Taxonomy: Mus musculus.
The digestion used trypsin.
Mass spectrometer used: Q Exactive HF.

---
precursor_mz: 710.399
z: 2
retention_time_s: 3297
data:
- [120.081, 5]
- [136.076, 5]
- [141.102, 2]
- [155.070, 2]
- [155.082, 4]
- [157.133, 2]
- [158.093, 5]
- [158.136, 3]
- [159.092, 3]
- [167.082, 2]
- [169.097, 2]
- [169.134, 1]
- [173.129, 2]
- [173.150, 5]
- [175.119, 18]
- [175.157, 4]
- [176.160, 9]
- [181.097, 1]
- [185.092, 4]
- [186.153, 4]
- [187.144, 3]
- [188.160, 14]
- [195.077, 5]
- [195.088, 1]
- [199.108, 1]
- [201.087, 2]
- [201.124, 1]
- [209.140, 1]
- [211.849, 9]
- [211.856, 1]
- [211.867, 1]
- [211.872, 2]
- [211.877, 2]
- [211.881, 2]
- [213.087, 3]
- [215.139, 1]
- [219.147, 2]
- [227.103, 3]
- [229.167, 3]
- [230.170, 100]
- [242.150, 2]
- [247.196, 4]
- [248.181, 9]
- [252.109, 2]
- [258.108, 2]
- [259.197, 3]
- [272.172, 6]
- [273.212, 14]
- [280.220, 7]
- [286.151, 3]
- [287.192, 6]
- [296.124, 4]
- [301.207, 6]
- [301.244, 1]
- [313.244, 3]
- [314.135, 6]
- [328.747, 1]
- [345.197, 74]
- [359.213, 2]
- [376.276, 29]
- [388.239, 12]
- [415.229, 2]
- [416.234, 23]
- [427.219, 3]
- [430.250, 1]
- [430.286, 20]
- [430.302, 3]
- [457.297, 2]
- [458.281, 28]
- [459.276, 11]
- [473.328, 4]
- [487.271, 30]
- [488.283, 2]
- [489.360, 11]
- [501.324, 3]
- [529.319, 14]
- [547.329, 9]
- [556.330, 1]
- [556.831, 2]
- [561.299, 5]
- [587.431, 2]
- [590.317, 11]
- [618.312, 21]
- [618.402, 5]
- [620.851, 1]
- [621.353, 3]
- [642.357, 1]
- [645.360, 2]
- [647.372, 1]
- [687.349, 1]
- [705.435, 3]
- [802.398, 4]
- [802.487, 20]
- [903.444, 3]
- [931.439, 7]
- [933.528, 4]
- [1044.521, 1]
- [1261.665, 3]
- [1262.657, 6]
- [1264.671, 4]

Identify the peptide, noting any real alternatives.
(tmt)-GEAMPSELK(tmt), very strong

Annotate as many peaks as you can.
- intact tag, 230.170
- a(1), 259.197
- b(1), 287.192
- int(PSE-18), 296.124
- int(PSE), 314.135
- y(1), 376.276
- a(2), 388.239
- b(2), 416.234
- int(PSEL), 427.219
- a(3), 459.276
- b(3), 487.271
- y(2), 489.360
- a(4), 590.317
- b(4), 618.312
- y(3), 618.402
- y(4), 705.435
- b(6), 802.398
- y(5), 802.487
- a(7), 903.444
- b(7), 931.439
- y(6), 933.528
- b(8), 1044.521